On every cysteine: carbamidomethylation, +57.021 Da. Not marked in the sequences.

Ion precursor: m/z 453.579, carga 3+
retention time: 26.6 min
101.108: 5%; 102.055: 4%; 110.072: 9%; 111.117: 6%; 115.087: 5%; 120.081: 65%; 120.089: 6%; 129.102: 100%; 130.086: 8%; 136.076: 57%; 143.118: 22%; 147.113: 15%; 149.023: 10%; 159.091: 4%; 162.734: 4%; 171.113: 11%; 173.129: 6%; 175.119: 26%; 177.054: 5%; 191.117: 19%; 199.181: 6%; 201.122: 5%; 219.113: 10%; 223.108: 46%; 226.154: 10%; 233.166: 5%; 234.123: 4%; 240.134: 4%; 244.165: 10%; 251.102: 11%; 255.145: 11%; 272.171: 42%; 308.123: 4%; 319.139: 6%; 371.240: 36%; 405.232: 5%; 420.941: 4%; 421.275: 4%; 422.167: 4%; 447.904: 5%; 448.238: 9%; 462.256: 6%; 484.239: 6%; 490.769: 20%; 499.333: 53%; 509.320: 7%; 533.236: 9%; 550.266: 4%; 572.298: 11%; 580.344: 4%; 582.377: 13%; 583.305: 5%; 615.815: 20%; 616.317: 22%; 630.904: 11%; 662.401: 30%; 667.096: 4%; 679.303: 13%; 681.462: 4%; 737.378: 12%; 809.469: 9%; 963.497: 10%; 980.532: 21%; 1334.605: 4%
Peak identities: 120.081 (immonium F), 136.076 (immonium Y), 499.333 (y4), 223.108 (int. SY-CO), 272.171 (y2), 371.240 (y3), 662.401 (y5), 175.119 (y1), 616.317 (y10^2 iso1), 980.532 (y8), 615.815 (y10^2), 490.769 (y8^2), 572.298 (y9^2), 251.102 (int. SY), 255.145 (y2-NH3), 963.497 (y8-NH3), 809.469 (y6), 533.236 (b5-NH3), 462.256 (y7^2), 319.139 (int. GNF), 101.108 (a1), 405.232 (y6^2), 447.904 (precursor-NH3^3), 550.266 (b5), 422.167 (int. SYGN), 308.123 (int. SYG)
Interpretation: KSYGNFYKVPR
Match confidence: almost certain
Close rivals: none
Modifications: none | Molecular formula: C64H95N17O16 | Calculated mass: 1357.7143 Da | Backbone bonds with an ion: 10 of 10 | From protein: 3'-5' exoribonuclease 1 (ERI1, Q8IV48)

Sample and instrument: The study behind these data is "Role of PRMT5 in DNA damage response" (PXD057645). Species: Homo sapiens. Digestion was done with trypsin. Precursors were fragmented using HCD; instrument: Orbitrap Exploris 240.